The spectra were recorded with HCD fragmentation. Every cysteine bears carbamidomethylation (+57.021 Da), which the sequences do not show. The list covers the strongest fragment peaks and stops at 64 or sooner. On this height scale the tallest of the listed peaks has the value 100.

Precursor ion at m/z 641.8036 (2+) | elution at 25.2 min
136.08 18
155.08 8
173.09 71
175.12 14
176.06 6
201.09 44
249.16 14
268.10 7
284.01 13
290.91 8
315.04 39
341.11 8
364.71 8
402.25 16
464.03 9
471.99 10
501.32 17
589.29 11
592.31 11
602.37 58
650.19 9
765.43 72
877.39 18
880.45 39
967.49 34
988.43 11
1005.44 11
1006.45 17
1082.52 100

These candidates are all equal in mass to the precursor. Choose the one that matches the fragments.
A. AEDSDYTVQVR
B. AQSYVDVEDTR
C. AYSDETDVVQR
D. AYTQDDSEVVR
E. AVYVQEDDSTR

AEDSDYTVQVR (A). Totals of matched b and y ions: 9 for A, 1 for B, 3 for C, 1 for D and 1 for E.

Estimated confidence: 99%
Fragment matches: 175.12 (y1) | 402.25 (y3) | 501.32 (y4) | 602.37 (y5) | 765.43 (y6) | 880.45 (y7) | 967.49 (y8) | 1082.52 (y9) | 201.09 (b2) | 173.09 (a2) | 136.08 (immonium Y)